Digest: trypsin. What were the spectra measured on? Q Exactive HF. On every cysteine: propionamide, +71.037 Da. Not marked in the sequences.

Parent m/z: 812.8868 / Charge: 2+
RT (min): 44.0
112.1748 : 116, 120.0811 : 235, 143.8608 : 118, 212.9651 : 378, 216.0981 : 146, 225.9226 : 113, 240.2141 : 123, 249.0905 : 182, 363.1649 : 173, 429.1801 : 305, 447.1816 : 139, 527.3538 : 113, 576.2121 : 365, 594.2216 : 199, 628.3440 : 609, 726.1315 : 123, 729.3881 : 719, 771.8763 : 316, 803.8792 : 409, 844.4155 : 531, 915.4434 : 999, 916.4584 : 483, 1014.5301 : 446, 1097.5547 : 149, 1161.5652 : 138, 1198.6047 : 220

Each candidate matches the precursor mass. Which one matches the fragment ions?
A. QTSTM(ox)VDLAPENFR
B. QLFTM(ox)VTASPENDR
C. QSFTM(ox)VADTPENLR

C. Matched fragment ions of the b and y series: 0 for A, 0 for B and 8 for C.

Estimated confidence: firm
Peak assignments:
120.0811	Imm-F
216.0981	b2
249.0905	int(TM(ox))
363.1649	b3
447.1816	b4-NH3
594.2216	b5-NH3
628.3440	y5
729.3881	y6
803.8792	parent-H2O++
844.4155	y7
915.4434	y8
1014.5301	y9
1097.5547	y10-CH4SO
1161.5652	y10
1198.6047	y11-CH4SO